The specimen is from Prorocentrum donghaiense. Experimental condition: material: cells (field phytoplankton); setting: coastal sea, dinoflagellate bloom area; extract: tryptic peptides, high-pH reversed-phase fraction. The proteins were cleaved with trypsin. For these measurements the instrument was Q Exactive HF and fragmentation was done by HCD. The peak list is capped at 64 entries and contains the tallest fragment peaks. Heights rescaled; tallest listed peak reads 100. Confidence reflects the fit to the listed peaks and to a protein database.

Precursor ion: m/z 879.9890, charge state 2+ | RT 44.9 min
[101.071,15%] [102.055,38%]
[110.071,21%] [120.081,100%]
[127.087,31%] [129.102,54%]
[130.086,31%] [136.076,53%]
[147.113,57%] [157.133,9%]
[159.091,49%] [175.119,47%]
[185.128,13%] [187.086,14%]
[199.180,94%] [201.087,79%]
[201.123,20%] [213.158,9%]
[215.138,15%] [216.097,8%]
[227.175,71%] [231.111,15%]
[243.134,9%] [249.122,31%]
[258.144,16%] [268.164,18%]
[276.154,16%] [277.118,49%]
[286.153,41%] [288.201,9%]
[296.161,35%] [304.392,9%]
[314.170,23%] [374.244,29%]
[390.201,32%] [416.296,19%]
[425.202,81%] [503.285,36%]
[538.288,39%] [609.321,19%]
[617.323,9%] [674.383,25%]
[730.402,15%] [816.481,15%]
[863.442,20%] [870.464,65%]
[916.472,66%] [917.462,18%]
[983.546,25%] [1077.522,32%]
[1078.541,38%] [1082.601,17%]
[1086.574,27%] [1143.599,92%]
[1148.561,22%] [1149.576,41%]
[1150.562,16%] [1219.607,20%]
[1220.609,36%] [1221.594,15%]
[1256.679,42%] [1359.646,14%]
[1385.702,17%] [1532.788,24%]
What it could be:
#1 LIFELGGLP[+15.9949]ERELEK: 0.75
#2 something else: 0.25
Precursor neutral mass: 1757.963 Da
Identified fragments: imm(E) = 102.06; imm(F) = 120.08; y1-H2O = 129.10; y1-NH3 = 130.09; y1 = 147.11; a2 = 199.18; b2 = 227.18; y2-H2O = 258.14; y2 = 276.15; b3 = 374.24; int(IFE) = 390.20; b4 = 503.29; y5 = 674.38; y7 = 916.47; y9 = 1086.57; y10 = 1143.60; y11 = 1256.68; y13 = 1532.79